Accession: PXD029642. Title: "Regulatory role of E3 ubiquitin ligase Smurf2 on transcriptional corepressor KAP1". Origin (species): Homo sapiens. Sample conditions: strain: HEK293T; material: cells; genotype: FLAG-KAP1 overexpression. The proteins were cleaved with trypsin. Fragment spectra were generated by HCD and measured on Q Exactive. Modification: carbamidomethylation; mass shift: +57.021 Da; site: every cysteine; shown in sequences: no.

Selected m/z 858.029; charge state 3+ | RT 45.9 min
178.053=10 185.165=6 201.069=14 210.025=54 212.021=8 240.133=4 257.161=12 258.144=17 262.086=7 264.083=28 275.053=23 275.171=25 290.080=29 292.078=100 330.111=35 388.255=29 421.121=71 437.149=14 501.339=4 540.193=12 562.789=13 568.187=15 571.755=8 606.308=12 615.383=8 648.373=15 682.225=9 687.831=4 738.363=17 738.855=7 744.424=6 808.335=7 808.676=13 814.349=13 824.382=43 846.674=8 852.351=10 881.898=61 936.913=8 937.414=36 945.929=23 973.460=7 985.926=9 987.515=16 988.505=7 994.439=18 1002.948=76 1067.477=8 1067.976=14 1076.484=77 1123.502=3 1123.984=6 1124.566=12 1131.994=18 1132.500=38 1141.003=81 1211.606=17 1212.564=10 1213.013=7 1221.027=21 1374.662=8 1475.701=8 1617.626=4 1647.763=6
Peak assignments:
* 275.171 = y2 +QK
* 388.255 = y3 +L
* 501.339 = y4 +I
* 615.383 = y5 +N
* 744.424 = y6 +E
* 987.515 = y8 +NE
* 1124.566 = y9 +H
* 562.789 = y9 2+
* 1211.606 = y10 +S
* 606.308 = y10 2+
* 1374.662 = y11 +Y
* 687.831 = y11 2+
* 1475.701 = y12 +T
* 738.363 = y12 2+
* 1647.763 = y14 +GD
* 824.382 = y14 2+
* 881.898 = y15 2+ +N(deam)
* 945.929 = y16 2+ +Q
* 1002.948 = y17 2+ +N
* 1076.484 = y18 2+ +F
* 1141.003 = y19 2+ +E
* 1221.027 = y20 2+ +C
* 814.349 = y20 3+
* 292.078 = b2 +MC
* 421.121 = b3 +E
* 568.187 = b4 +F
* 682.225 = b5 +N
* 257.161 = y2-H2O
* 258.144 = y2-NH3
* 936.913 = y16-H2O 2+
* 937.414 = y16-NH3 2+
* 994.439 = y17-NH3 2+
* 1067.477 = y18-H2O 2+
* 1067.976 = y18-NH3 2+
* 1131.994 = y19-H2O 2+
* 1132.500 = y19-NH3 2+
* 264.083 = a2
* 540.193 = a4
* 852.351 = p-NH3 3+
* 262.086 = internal CE-CO
* 290.080 = internal CE
* 437.149 = internal CEF
Candidate peptides:
  MCEFNQN(deam)GDTYSHNEENILQK	0.99
PTMs: deamidation on N7 | Molecular formula: C106H158N30O41S2 | Bond coverage: 17 of 20 | From protein: RB-associated KRAB zinc finger protein (RBAK, Q9NYW8) | Measured neutral mass: 2571.065 Da